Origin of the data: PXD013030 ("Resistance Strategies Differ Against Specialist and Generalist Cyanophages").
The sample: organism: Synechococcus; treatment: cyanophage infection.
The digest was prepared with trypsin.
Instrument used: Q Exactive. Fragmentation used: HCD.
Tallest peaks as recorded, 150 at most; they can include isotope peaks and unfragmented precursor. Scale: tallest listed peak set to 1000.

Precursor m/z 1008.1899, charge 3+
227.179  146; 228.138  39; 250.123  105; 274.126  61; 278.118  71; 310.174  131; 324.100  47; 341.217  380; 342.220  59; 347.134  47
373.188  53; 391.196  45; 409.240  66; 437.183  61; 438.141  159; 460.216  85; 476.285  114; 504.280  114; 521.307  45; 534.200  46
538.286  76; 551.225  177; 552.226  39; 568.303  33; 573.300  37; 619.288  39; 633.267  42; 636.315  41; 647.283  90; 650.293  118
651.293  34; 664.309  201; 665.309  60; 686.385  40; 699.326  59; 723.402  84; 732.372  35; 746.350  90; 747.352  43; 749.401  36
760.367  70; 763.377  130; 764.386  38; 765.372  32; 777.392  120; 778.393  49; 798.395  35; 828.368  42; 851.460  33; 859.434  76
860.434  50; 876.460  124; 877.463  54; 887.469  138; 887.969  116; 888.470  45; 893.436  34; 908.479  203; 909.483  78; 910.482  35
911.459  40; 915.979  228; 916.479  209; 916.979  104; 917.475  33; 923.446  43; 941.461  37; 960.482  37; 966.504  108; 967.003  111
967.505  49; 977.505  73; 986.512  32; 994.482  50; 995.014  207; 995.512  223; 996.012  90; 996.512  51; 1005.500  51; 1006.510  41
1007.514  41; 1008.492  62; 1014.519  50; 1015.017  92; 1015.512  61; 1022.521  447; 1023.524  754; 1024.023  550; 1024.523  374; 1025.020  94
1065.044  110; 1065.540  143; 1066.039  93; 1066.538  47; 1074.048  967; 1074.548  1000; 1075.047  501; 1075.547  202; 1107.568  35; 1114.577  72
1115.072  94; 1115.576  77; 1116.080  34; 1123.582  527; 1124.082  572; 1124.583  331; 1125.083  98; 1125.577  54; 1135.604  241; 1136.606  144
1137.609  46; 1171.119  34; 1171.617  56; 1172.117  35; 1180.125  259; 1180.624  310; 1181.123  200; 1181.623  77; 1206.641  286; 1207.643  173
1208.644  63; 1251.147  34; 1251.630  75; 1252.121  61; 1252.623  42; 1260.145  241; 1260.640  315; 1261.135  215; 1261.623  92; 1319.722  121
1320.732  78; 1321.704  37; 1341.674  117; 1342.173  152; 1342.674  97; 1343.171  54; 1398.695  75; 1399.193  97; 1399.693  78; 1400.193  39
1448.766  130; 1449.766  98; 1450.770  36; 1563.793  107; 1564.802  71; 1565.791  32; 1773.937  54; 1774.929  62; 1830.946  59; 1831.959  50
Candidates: {"LINYC[+57.0215]LVTGGTGPLDELAINGQK[+57.0215]EVYK": "90%"}
PTMs: carbamidomethylation on C5 and carbamidomethylation on K23 | Formula: C134H216N34O43S | Calculated monoisotopic mass: 3021.5481 Da | Explained intensity: 89% | Bonds covered: 23 of 26 | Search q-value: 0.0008 | Observed mass: 3021.548 Da | Order not fixed by the main ion series: P13-L14, Y26-K27
Peak assignments:
310.174	y2
324.100	int. YC[+57.0215]
341.217	b3
342.220	b3 M+1
373.188	int. C[+57.0215]LV
391.196	int. INY
409.240	y3
437.183	int. YC[+57.0215]L
438.141	int. NYC[+57.0215]
476.285	a4
504.280	b4
538.286	y4
551.225	int. INYC[+57.0215]
552.226	int. INYC[+57.0215] M+1
568.303	y9 2+
636.315	a5
647.283	b5-NH3
664.309	b5
665.309	b5 M+1
723.402	y5
749.401	a6
760.367	b6-NH3
777.392	b6
778.393	b6 M+1
851.460	y6
859.434	b7-NH3
860.434	b7-NH3 M+1
876.460	b7
877.463	b7 M+1
887.469	y15 2+
887.969	y15 2+ M+1
888.470	y15 2+ M+2
908.479	y7
909.483	y7 M+1
910.482	y7 M+2
915.979	y16 2+
916.479	y16 2+ M+1
916.979	y16 2+ M+2
917.475	y16 2+ M+3
960.482	b8-NH3
966.504	y17 2+
967.003	y17 2+ M+1
967.505	y17 2+ M+2
977.505	b8
995.014	y18 2+
995.512	y18 2+ M+1
996.012	y18 2+ M+2
996.512	y18 2+ M+3
1005.500	y8-NH3
1006.510	y8-NH3 M+1
1007.514	y8-NH3 M+2
1014.519	y19-H2O 2+
1015.017	y19-NH3 2+
1015.512	y19-NH3 2+ M+1
1022.521	y8
1023.524	y19 2+
1024.023	y19 2+ M+1
1024.523	y19 2+ M+2
1025.020	y19 2+ M+3
1065.044	y20-H2O 2+
1065.540	y20-H2O 2+ M+1
1066.039	y20-H2O 2+ M+2
1066.538	y20-H2O 2+ M+3
1074.048	y20 2+
1074.548	y20 2+ M+1
1075.047	y20 2+ M+2
1075.547	y20 2+ M+3
1114.577	y21-H2O 2+
1115.072	y21-H2O 2+ M+1
1115.576	y21-H2O 2+ M+2
1116.080	y21-H2O 2+ M+3
1123.582	y21 2+
1124.082	y21 2+ M+1
1124.583	y21 2+ M+2
1125.083	y21 2+ M+3
1135.604	y9
1136.606	y9 M+1
1137.609	y9 M+2
1171.119	y22-H2O 2+
1171.617	y22-NH3 2+
1172.117	y22-NH3 2+ M+1
1180.125	y22 2+
1180.624	y22 2+ M+1
1181.123	y22 2+ M+2
1181.623	y22 2+ M+3
1206.641	y10
1207.643	y10 M+1
1208.644	y10 M+2
1251.630	y23-NH3 2+
1260.145	y23 2+
1260.640	y23 2+ M+1
1261.135	y23 2+ M+2
1319.722	y11
1320.732	y11 M+1
1341.674	y24 2+
1342.173	y24 2+ M+1
1342.674	y24 2+ M+2
1343.171	y24 2+ M+3
1398.695	y25 2+
1399.193	y25 2+ M+1
1399.693	y25 2+ M+2
1400.193	y25 2+ M+3
1448.766	y12
1449.766	y12 M+1
1450.770	y12 M+2
1563.793	y13
1564.802	y13 M+1
1773.937	y15
1774.929	y15 M+1
1830.946	y16
1831.959	y16 M+1